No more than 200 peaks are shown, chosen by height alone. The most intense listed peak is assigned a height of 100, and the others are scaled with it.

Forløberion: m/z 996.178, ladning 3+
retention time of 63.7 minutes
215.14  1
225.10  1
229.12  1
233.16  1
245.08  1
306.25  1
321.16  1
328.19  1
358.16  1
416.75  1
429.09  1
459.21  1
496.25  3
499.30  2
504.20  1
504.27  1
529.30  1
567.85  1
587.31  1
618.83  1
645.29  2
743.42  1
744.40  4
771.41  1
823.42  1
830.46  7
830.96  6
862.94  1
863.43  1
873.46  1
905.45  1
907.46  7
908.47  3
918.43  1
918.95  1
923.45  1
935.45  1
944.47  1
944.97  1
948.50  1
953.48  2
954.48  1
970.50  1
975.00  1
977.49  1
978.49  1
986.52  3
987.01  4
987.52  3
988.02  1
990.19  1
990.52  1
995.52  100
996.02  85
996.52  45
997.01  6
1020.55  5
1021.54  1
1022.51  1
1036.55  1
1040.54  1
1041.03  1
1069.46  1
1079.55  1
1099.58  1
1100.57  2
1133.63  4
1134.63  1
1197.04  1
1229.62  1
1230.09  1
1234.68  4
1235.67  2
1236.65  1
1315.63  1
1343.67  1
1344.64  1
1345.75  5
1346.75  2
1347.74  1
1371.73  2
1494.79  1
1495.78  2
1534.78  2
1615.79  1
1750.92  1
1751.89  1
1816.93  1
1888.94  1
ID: KATLDEIQTVHSEYHTLLYGTSPLNR
How sure: 99%
Modifications: none; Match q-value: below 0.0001; Source protein: Histone deacetylase 5 (HDAC5, Q9UQL6); Protein positions: 734-759; Species: Homo sapiens; Stretches of unproven order: A2-T3, L4-D5, E6-I7, Q8-V10, S12-E13, G20-S22, P23-R26
Assignments:
499.30  y4
744.40  y7
907.46  y8
1020.55  y9
1133.63  y10
1234.68  y11
1371.73  y12
1534.78  y13
944.47  y16^2
1229.62  y21^2
1343.67  y23^2
953.48  y25^3
529.30  b5
771.41  b7
1099.58  b10
1236.65  b11
618.83  b11^2
1615.79  b14
1040.54  b18^2
823.42  y14-H2O^2
935.45  y16-H2O^2
321.16  b6-NH3^2
918.43  b16-H2O^2
215.14  int(TL)
225.10  int(HS)
229.12  int(LD)
245.08  int(DE)
358.16  int(LDE)
459.21  int(TLDE)
908.47  y8 iso1
944.97  y16^2 iso1
1041.03  b18^2 iso1
1134.63  y10 iso1
1235.67  y11 iso1

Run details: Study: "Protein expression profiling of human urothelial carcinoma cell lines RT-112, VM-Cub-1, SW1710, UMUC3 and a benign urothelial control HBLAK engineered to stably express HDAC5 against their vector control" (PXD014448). Sample organism: Homo sapiens. The digestion used trypsin. Acquisition: HCD on Q Exactive.